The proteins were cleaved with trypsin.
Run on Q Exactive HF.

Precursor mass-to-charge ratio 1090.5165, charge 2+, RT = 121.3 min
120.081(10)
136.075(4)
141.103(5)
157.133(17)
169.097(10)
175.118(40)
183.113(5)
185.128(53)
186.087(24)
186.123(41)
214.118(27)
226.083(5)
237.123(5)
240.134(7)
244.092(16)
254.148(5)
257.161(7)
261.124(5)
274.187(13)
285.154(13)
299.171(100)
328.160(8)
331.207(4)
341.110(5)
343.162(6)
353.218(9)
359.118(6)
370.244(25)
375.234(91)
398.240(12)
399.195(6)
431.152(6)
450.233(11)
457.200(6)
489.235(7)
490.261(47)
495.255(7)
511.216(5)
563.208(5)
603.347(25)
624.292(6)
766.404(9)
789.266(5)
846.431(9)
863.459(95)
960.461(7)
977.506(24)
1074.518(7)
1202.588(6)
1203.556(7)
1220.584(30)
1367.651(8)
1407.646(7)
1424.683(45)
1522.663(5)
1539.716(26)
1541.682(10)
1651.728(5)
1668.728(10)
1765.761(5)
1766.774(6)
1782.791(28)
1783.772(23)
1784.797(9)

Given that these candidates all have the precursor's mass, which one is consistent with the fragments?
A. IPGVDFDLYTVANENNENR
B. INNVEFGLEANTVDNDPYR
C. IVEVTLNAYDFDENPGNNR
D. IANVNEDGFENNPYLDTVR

Option D: IANVNEDGFENNPYLDTVR. Matching b and y ions: 1 for A, 1 for B, 1 for C and 17 for D.

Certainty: near certain, 99%
Annotated peaks: 175.12 y1; 274.19 y2; 375.23 y3; 490.26 y4; 603.35 y5; 766.40 y6; 863.46 y7; 977.51 y8; 1220.58 y10; 1367.65 y11; 1424.68 y12; 1539.72 y13; 1668.73 y14; 1782.79 y15; 185.13 b2; 299.17 b3; 398.24 b4; 257.16 y2-NH3; 846.43 y7-NH3; 1074.52 y9-NH3; 1202.59 y10-H2O; 1203.56 y10-NH3; 1407.65 y12-NH3; 1522.66 y13-NH3; 1651.73 y14-NH3; 1765.76 y15-NH3; 495.26 b5-NH3; 624.29 b6-NH3; 157.13 a2; 370.24 a4; 186.09 int. AN; 186.12 int. NV-CO; 214.12 int. NV; 226.08 int. NE-H2O; 244.09 int. NE; 261.12 int. PY; 285.15 int. ANV; 328.16 int. NVN; 341.11 int. NED-H2O; 343.16 int. VNE; 359.12 int. NED; 399.20 int. ANVN; 457.20 int. NVNE; 489.24 int. PYLD; 120.08 imm(F); 136.08 imm(Y); 1766.77 y15-NH3 13C